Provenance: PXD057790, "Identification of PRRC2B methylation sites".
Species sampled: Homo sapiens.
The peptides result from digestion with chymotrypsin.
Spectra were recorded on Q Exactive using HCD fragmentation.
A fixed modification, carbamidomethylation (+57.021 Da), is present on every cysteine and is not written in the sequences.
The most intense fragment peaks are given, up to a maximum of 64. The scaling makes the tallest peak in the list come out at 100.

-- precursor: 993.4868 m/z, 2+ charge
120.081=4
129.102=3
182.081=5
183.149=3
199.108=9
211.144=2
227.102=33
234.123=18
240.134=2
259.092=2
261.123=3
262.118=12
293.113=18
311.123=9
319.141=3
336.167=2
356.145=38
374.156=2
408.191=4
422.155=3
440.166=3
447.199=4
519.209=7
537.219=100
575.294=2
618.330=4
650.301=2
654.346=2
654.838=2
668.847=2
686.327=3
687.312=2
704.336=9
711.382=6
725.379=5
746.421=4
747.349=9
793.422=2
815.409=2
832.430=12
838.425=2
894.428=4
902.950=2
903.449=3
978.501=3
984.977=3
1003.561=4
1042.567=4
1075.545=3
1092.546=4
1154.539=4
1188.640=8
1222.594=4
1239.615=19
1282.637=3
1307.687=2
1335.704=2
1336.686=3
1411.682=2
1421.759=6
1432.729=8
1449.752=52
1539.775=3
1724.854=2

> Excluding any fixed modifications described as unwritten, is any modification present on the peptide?
No, none to report.

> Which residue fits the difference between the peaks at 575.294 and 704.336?
Difference 129.042, in line with glutamate (E) (residue mass 129.043).

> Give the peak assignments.
mz,ion
182.08,y1
311.12,y2
440.17,y3
537.22,y4
650.30,y5
747.35,y6
894.43,y7
1154.54,y9
1282.64,y10
1411.68,y11
1539.78,y12
1724.85,y14
262.12,b2
319.14,b3
447.20,b4
575.29,b5
704.34,b6
832.43,b7
1092.55,b9
1239.62,b10
1449.75,b12
725.38,b12 2+
838.43,b14 2+
902.95,b15 2+
293.11,y2-H2O
422.16,y3-H2O
519.21,y4-H2O
686.33,b6-H2O
687.31,b6-NH3
815.41,b7-NH3
1222.59,b10-NH3
1432.73,b12-NH3
234.12,a2
1421.76,a12
984.98,prec-NH3 2+
183.15,int(PI-CO)
199.11,int(PE-CO)
211.14,int(PI)
227.10,int(PE)
259.09,int(EE)
261.12,int(PY)
356.15,int(PEE)
408.19,int(PYF)
618.33,int(PYFPI)
120.08,immonium F
903.45,b15 2+ isotope

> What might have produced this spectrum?
1. NFGQKEKPYFPIPEEY (prob. 99%)

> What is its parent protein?
Heterogeneous nuclear ribonucleoprotein U (HNRNPU, Q00839), residues 458 to 473.